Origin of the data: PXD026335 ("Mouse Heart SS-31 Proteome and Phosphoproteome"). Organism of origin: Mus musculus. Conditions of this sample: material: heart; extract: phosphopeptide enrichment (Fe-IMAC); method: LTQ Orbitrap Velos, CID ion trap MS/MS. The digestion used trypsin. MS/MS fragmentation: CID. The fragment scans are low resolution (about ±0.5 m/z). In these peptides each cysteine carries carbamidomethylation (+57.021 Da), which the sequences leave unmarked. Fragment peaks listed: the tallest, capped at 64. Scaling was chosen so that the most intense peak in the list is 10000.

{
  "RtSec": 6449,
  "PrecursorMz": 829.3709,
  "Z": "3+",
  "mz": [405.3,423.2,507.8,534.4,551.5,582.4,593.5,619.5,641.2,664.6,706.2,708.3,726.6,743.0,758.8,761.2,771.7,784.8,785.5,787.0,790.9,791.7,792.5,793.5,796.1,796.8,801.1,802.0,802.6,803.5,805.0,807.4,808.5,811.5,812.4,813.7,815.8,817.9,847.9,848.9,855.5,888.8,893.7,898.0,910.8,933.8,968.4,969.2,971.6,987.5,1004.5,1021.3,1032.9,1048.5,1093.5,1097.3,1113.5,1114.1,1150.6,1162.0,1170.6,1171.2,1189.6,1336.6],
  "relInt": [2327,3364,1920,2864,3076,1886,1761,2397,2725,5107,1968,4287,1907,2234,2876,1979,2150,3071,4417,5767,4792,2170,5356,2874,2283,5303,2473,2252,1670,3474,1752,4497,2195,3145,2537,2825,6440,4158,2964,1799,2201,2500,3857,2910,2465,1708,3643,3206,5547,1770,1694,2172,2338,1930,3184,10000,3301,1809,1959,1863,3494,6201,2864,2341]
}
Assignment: IEGGS(+79.97)SNVFSMFEQTQIQEFK - 50% / IEGGSS(+79.97)NVFSMFEQTQIQEFK - 45%
The fragments leave the site open.
Measured neutral mass: 2485.091 Da
Annotated peaks (first sequence): 551.5 y(4), 664.6 y(5), 792.5 y(6), 893.7 y(7), 1150.6 y(9), 758.8 y(12)²⁺, 971.6 b(9), 1189.6 b(11), 1336.6 b(12), 847.9 b(15)²⁺, 968.4 b(17)²⁺, 1032.9 b(18)²⁺, 1097.3 b(19)²⁺, 1170.6 b(20)²⁺, 534.4 y(4)-NH3, 706.2 y(11)-H2O²⁺, 708.3 b(7)-NH3, 807.4 b(8)-NH3, 796.8 p-H3PO4³⁺, 793.5 y(6) iso1, 808.5 b(8)-NH3 iso1